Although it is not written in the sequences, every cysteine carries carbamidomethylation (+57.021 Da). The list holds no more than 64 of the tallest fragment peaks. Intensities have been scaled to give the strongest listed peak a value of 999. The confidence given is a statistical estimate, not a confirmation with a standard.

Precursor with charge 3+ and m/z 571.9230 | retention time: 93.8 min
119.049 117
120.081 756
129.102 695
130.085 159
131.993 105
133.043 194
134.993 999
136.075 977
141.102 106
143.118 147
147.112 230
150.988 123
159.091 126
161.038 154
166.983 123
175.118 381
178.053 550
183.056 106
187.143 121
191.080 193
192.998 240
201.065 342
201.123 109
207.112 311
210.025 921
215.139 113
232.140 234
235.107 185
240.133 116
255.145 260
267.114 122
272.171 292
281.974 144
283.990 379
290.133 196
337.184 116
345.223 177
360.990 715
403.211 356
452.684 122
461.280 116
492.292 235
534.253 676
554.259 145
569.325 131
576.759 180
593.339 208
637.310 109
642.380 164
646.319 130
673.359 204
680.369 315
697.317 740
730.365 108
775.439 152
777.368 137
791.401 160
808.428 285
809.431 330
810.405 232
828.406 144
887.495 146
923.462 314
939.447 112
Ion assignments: 175.118 (y1), 272.171 (y2), 403.211 (y3), 534.253 (y4), 697.317 (y5), 810.405 (y6), 939.447 (y7), 646.319 (y10²⁺), 777.368 (y12²⁺), 452.684 (b7²⁺), 255.145 (y2-NH3), 637.310 (y10-H2O²⁺), 133.043 (a1), 120.081 (Imm-F), 136.075 (Imm-Y)
First choice: CFDHSKELYMMPR [0.99]
Chemical formula: C74H112N20O21S3; Theoretical neutral mass: 1712.7473 Da; Precursor error: -0.1 ppm; Bonds covered: 9 of 12; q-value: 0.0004; Source protein: Surfeit locus protein 1 (SURF1, Q15526); Protein positions: 125-137; Taxon: Homo sapiens; Neutral mass: 1712.747 Da; Residues the ladder does not order: F2-D3, H4-K6

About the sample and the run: Organisms in this study: Homo sapiens and Mus musculus. Proteolytic enzyme: trypsin. MS instrument: Q Exactive.